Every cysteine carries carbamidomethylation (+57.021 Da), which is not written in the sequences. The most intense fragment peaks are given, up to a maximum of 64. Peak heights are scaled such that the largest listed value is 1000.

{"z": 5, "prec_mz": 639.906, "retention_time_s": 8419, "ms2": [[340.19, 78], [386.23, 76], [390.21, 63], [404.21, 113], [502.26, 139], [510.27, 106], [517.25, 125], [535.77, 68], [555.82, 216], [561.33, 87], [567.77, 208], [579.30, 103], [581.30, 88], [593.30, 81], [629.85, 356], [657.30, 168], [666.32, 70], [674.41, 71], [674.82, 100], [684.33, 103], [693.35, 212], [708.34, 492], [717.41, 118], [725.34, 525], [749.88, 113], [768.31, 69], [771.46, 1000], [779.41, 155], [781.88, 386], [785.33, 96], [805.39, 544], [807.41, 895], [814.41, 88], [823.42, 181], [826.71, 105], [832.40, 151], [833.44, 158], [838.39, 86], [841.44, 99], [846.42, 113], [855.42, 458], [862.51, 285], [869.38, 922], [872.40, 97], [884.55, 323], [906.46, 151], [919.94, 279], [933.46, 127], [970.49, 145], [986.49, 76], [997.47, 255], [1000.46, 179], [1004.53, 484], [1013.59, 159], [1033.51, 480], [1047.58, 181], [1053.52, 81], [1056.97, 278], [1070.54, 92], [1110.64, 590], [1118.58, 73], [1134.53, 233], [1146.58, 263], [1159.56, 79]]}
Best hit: IAMGVETPNGLNCEFLTVDHKPDM(ox)PHEK
Est. probability: 90%
Close rivals: nothing close
Modifications: oxidation on M24; Share of listed intensity explained: 34%; Bonds covered: 11 of 27; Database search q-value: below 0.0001; Protein: Serine-threonine phosophatase 2C (BN1205_023920, A0A0F7UXX2); Location: 167-194; Organism: Toxoplasma gondii; Precursor neutral mass: 3194.494 Da; Order taken from the database: I1-L11, N12-C13, V18-D19, P22-D23, P25-K28
Peak labels: y4 (510.27); y5 (657.30); y7 (869.38); y8 (997.47); y9 (1134.53); y9 2+ (567.77); y11 2+ (674.82); y12 2+ (725.34); y13 2+ (781.88); y14 2+ (855.42); y15 2+ (919.94); y17 2+ (1056.97); y9-CH4SO (1070.54); y9-CH4SO 2+ (535.77); y12-CH4SO 2+ (693.35); y13-CH4SO 2+ (749.88); y14-CH4SO 2+ (823.42); y14-H2O 2+ (846.42); b7-H2O (684.33)

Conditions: Species in the dataset: Homo sapiens and Toxoplasma gondii RH. Recorded for this sample: strain: RH AP2XII-1 mAID / AP2XI-2 mAID; material: infected human foreskin fibroblast cells; genotype: AP2XII-1 and AP2XI-2 conditional double knockdown (auxin-inducible degron); treatment: indole-3-acetic acid (AP2 depletion); time: 48 h; medium: DMEM with 10% fetal bovine serum. enzyme=trypsin. Data were collected on Q Exactive HF.